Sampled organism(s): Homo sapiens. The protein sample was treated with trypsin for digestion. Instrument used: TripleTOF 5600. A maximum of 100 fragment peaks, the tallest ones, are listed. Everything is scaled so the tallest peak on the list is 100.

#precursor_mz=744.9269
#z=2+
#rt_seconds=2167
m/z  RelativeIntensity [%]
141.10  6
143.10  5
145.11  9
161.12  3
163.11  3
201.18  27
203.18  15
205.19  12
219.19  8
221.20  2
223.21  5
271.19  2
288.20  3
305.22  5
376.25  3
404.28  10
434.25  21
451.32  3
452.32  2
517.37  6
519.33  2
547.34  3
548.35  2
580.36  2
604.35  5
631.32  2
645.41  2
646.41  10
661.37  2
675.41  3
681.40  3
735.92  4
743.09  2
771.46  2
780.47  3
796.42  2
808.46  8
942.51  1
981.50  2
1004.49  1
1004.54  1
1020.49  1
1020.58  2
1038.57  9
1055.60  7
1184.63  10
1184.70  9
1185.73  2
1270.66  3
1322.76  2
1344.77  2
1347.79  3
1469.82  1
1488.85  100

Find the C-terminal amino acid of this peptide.
Lysine (K)

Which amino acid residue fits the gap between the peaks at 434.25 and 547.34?
The gap is 113.09, which matches leucine or isoleucine (L/I), residue mass 113.08.

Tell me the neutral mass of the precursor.
Mass (neutral) 1487.839 Da, computed as (m/z − 1.00728) × 2.

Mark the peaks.
- 451.32: y1 +K[+304.2054]
- 580.36: y2 +E
- 681.40: y3 +T
- 942.51: y6 +GGF
- 1055.60: y7 +L
- 434.25: b1 +[+304.2054]-E
- 547.34: b2 +L
- 604.35: b3 +G
- 661.37: b4 +G
- 808.46: b5 +F
- 1038.57: y7-NH3
- 519.33: a2
- 735.92: parent-H2O(2+)
- 1488.85: parent

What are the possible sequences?
[+304.2054]-ELGGFTEK[+304.2054] (prob. 0.99)

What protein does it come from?
Translocator protein (TSPO, P30536), residues 70 to 77.

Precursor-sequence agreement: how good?
The calculated m/z equals 744.9295; accordingly, the error equals -3.5 ppm.